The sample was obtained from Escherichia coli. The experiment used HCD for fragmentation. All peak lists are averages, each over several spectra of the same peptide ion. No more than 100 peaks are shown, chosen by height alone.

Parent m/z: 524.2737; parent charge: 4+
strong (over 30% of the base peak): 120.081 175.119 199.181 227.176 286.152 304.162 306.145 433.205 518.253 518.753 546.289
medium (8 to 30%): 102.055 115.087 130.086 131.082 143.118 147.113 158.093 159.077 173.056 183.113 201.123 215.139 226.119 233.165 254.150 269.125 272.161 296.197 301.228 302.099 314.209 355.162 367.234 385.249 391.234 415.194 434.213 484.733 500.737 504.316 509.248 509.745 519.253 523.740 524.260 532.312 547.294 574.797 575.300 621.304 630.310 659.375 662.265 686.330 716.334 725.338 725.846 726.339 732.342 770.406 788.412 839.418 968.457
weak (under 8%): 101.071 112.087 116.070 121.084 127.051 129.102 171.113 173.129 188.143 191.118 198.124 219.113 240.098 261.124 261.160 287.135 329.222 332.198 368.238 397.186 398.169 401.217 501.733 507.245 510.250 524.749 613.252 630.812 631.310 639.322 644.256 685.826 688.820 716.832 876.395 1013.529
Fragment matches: 175.12 y1 +R, 304.16 y2 +E, 433.21 y3 +E, 546.29 y4 +L, 659.38 y5 +I, 788.41 y6 +E, 1013.53 y8 +PQ, 725.34 y12(2+), 227.18 b2 +IL, 314.21 b3 +S, 385.25 b4 +A, 532.31 b5 +F, 839.42 b8 +IGD[Cation:Na], 968.46 b9 +E, 158.09 y1-NH3, 286.15 y2-H2O, 287.14 y2-NH3, 415.19 y3-H2O, 770.41 y6-H2O, 716.33 y12-H2O(2+), 296.20 b3-H2O, 367.23 b4-H2O, 199.18 a2, 504.32 a5, 131.08 internal-SA-CO, 143.12 internal-IG-CO, 159.08 internal-SA, 171.11 internal-IG, 173.13 internal-LS-CO, 183.11 internal-LS-H2O, 191.12 internal-AF-CO, 198.12 internal-PQ-CO, 201.12 internal-LS, 219.11 internal-AF, 226.12 internal-PQ, 233.17 internal-FI-CO, 254.15 internal-LSA-H2O, 261.16 internal-FI, 272.16 internal-LSA, 306.15 internal-SAF, 332.20 internal-AFI, 355.16 internal-PQE, 101.07 imm. Q, 102.06 imm. E, 112.09 imm. R-NH3, 120.08 imm. F, 121.08 imm. F M+1, 368.24 b4-H2O M+1, 434.21 y3 M+1, 547.29 y4 M+1, 716.83 y12-H2O(2+) M+1, 725.85 y12(2+) M+1, 726.34 y12(2+) M+2
Candidate: ILSAFIGDEIPQEILEER plus a sodium ion in place of a proton (+21.982 Da), site not determined
Confidence in the match: 99%
Protein match: Threonine synthase (thrC, P00934)
Protein positions: 58-75